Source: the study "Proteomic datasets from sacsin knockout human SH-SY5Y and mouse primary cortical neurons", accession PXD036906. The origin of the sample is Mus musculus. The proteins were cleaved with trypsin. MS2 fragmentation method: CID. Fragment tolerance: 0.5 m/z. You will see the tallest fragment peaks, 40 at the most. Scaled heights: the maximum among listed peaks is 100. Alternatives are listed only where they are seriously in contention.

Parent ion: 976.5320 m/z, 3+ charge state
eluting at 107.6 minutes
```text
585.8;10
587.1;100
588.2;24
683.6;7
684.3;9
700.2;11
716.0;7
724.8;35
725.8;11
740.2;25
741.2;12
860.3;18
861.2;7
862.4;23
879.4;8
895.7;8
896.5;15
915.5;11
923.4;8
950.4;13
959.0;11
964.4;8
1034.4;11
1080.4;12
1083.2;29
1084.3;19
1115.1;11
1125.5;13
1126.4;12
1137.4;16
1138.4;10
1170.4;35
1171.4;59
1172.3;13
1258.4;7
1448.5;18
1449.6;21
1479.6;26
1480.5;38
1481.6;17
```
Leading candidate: (+229.16)-VFEYMALSPVIPLTGGYC(+57.02)IPNK(+229.16)
Reliability: highly likely
Close rivals: n/a
Modified residues: a TMT 6/10/11-plex tag on the N-terminus, carbamidomethylation on C18 and a TMT 6/10/11-plex tag on K22 | Chemical formula: C131[13C]8H217N27[15N]2O35S2 | Calculated mass: 2926.5742 Da | Error: -0.0 ppm | Share of listed intensity explained: 68% | Bonds covered: 9 of 21 | Taxon: Mus musculus | Precursor neutral mass: 2926.574 Da | Order not shown by the fragments: V1-L7, P9-V10, P12-T14, G16-Y17, P20-K22
Marked peaks: b8++ at 585.8, y3 at 587.1, y3 isotope at 588.2, b10++ at 683.6, y4 at 700.2, y11++ at 724.8, b11++ or a4 at 740.2, y5 at 860.3, y5 isotope at 861.2, y14++ at 879.4, b14++ at 895.7, b15-H2O++ at 915.5, y15++ at 923.4, b17++ at 1034.4, y7 at 1080.4, b7 at 1083.2, b7 isotope at 1084.3, y8 at 1137.4, y8 isotope at 1138.4, b8 at 1170.4, b19++ at 1171.4, y11 at 1448.5, b11 at 1479.6